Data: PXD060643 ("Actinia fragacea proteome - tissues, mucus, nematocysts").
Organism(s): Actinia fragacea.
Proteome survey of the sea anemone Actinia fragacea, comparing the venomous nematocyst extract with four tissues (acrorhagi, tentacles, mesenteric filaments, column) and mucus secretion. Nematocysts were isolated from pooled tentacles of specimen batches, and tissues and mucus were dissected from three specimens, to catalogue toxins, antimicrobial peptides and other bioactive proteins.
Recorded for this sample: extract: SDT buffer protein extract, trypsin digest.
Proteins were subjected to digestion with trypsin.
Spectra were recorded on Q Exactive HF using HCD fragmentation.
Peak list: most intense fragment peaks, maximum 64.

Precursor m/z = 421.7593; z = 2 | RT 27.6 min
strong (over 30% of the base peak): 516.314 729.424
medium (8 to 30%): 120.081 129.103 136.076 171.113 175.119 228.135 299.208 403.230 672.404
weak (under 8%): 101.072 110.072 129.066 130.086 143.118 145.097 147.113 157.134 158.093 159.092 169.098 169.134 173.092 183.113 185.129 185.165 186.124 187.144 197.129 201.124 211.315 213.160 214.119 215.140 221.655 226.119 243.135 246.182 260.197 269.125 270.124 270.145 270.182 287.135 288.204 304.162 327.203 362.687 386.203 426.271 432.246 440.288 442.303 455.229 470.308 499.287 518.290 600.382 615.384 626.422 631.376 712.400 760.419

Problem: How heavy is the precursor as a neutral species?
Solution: Applying (m/z − 1.00728) × 2 yields 841.504 Da.

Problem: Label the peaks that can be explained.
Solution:
175.119 y1
304.162 y2
403.230 y3
516.314 y4
615.384 y5
672.404 y6
729.424 y7
171.113 b2
228.135 b3
327.203 b4
440.288 b5
158.093 y1-NH3
287.135 y2-NH3
386.203 y3-NH3
499.287 y4-NH3
712.400 y7-NH3
143.118 a2
299.208 a4
185.165 int VL-CO
213.160 int VL
214.119 int GGV
270.182 int GVL

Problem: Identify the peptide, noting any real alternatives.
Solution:
1. IGGVLVER: 99%